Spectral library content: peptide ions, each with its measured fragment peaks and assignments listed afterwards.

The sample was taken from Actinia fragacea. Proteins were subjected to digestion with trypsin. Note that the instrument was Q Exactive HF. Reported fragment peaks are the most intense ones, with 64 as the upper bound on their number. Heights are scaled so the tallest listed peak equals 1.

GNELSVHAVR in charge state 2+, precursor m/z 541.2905
102.53 : 0.06
110.07 : 0.23 [Imm-H]
110.50 : 0.06
120.08 : 0.07
120.79 : 0.08
129.10 : 0.21
130.09 : 0.06
136.08 : 0.12
147.11 : 0.08
155.04 : 0.07 [b2-NH3]
170.09 : 0.13
172.07 : 0.17 [b2]
175.12 : 0.28 [y1]
181.06 : 0.10
187.14 : 0.11
191.13 : 0.07
210.54 : 0.39
262.08 : 0.07
270.37 : 0.06
272.17 : 1.00
284.09 : 0.09 [b3-NH3]
301.11 : 0.19 [b3]
334.69 : 0.08 [y6++]
345.22 : 0.15 [y3]
446.75 : 0.07 [y8-H2O++]
459.31 : 0.07
461.43 : 0.07
482.28 : 0.16 [y4]
581.35 : 0.13 [y5]
618.26 : 0.14
668.38 : 0.50 [y6]
689.30 : 0.18
767.43 : 0.09
781.46 : 0.21 [y7]
820.34 : 0.11
843.33 : 0.08
ID confidence: confident

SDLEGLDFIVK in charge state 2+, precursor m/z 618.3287
104.05 : 0.18
110.07 : 0.14
115.05 : 0.07
120.08 : 0.15 [Imm-F]
123.65 : 0.08
129.10 : 0.20 [y1-H2O]
130.09 : 0.15 [y1-NH3]
133.04 : 0.09
138.76 : 0.07
143.12 : 0.09
147.11 : 0.26 [y1]
157.06 : 0.11
169.10 : 0.11
169.13 : 0.12
175.07 : 0.14 [a2]
175.12 : 0.10
187.11 : 0.15
197.13 : 0.10
200.40 : 0.08
203.06 : 0.24 [b2]
210.13 : 0.48
214.39 : 0.09
215.14 : 0.68
217.14 : 0.41
225.12 : 0.15
243.13 : 1.00
245.13 : 0.43
246.18 : 0.16 [y2]
263.14 : 0.49
270.14 : 0.09
291.02 : 0.08
296.74 : 0.08
316.15 : 0.12 [b3]
338.20 : 0.40
356.22 : 0.88
357.11 : 0.08
359.26 : 0.11 [y3]
364.16 : 0.09
374.17 : 0.10
376.19 : 0.10 [int LDF]
378.18 : 0.08
405.22 : 0.36
433.21 : 0.12 [int GLDF]
487.26 : 0.09
508.20 : 0.16
546.29 : 0.10
621.29 : 0.10
734.44 : 0.10 [y6]
782.85 : 0.09
785.39 : 0.10
791.46 : 0.55 [y7]
819.24 : 0.09
834.41 : 0.11
877.41 : 0.10
920.50 : 0.36 [y8]
961.49 : 0.10
970.47 : 0.16
ID confidence: confident

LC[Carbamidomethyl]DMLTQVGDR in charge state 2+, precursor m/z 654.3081
101.07 : 0.06 [Imm-Q]
102.06 : 0.04
110.07 : 0.04
120.08 : 0.07
129.07 : 0.08
129.10 : 0.07
130.06 : 0.05
130.09 : 0.03
131.12 : 0.42
132.08 : 0.04
133.04 : 0.07 [Imm-C(cam)]
136.08 : 0.11
147.11 : 0.06
157.13 : 0.07
159.09 : 0.04
175.12 : 0.25 [y1]
183.15 : 0.03
185.06 : 0.03
187.09 : 0.05
201.12 : 0.03
215.14 : 0.03 [int LT]
221.13 : 0.11
246.13 : 0.16 [a2]
247.07 : 0.04 [int DM]
249.12 : 0.12
250.12 : 0.03
257.10 : 0.12
260.14 : 0.17
274.12 : 0.24 [b2]
276.06 : 0.21 [int C[Carbamidomethyl]D]
288.13 : 0.10
290.15 : 0.03 [y2]
298.14 : 0.10
347.17 : 0.22 [y3]
357.25 : 0.03
360.16 : 0.03 [int DML]
389.15 : 0.46 [b3]
407.10 : 0.20 [int C[Carbamidomethyl]DM]
444.19 : 0.06
446.23 : 0.17 [y4]
474.24 : 0.04 [int MLTQ]
492.19 : 0.05 [a4]
520.19 : 0.08 [b4]
557.27 : 0.05 [y5-NH3]
574.29 : 0.18 [y5]
589.26 : 0.03
675.34 : 0.80 [y6]
700.34 : 0.04
783.38 : 0.03
786.44 : 0.03
788.42 : 0.44 [y7]
820.40 : 0.03
847.37 : 0.04
850.43 : 0.03
854.41 : 0.07
918.41 : 0.05
919.47 : 0.35 [y8]
947.47 : 0.17
955.46 : 0.17
1016.48 : 0.04 [y9-H2O]
1017.47 : 0.03 [y9-NH3]
1019.46 : 0.10
1034.49 : 1.00 [y9]
1194.52 : 0.16 [y10]
ID confidence: confident